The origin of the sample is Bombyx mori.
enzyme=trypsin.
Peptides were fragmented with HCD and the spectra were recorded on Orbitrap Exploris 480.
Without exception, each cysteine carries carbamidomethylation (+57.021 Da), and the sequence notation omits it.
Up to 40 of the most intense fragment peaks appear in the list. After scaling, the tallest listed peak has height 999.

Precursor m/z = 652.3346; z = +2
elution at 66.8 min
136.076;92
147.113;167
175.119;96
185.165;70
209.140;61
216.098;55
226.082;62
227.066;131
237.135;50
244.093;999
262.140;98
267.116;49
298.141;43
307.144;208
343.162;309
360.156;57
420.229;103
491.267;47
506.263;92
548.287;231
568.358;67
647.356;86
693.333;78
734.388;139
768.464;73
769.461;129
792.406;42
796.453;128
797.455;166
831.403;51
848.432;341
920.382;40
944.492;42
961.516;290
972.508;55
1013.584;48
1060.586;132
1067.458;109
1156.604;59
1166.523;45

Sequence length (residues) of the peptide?
Peptide length = 12 residues.

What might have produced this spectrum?
#1 DQVINSVGALCK (confidence 90%)

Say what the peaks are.
b2 (244.093), y8 (848.432), b3 (343.162), y9 (961.516), y5 (548.287), y2 (307.144), y1 (147.113), y7 (734.388), y10 (1060.586), b2-NH3 (227.066), y3 (420.229), y6 (647.356), b2-H2O (226.082), a2 (216.098), y8-NH3 (831.403), y4 (491.267), y9-NH3 (944.492)
Looks chimeric with: HVGDLGNVVFDENHYSR/3 at m/z 653.31, with y1 (175.119), b2 (237.135), b7 (693.333), b8 (792.406), y7 (920.382), y8 (1067.458), y9 (1166.523)